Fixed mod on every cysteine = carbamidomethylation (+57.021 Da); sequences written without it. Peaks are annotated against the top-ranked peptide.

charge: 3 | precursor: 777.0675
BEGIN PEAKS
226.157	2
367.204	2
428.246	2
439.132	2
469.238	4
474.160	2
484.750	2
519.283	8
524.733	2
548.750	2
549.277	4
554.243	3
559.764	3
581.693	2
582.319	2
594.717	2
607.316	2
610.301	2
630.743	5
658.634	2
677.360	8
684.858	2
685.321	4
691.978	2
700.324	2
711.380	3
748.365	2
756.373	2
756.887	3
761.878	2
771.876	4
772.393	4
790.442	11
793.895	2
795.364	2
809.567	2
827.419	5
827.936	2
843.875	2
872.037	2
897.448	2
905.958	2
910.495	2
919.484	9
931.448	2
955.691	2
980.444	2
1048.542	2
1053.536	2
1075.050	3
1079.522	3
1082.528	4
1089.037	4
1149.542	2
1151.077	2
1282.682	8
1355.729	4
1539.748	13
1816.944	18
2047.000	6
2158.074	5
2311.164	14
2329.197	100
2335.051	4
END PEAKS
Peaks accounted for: 469.238 (b4+); 484.750 (b8++); 519.283 (y5+); 549.277 (b9++); 582.319 (b5+); 677.360 (y7+); 711.380 (b6+); 761.878 (b13-NH3++); 790.442 (y8+); 897.448 (b16-NH3++); 905.958 (b16++); 919.484 (y9+); 1048.542 (y10+); 1079.522 (b9-H2O+); 1539.748 (b13+); 2047.000 (y19+); 2158.074 (y20-NH3+); 2329.197 (precursor+)
Suggested sequence: [+26.0157]-KQADLEKEELAEELASSLSGR, 60%
Measured neutral mass: 2328.181 Da

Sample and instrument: Sample origin: Mus musculus. The sample: material: sperm from caudal epididymis; time: 8 weeks old; multiplexed genotypes: Tmem232 knockout and wild type. The digesting enzyme was trypsin. Measured on timsTOF Pro. The software merged each recognised isotope cluster into one peak at charge 1.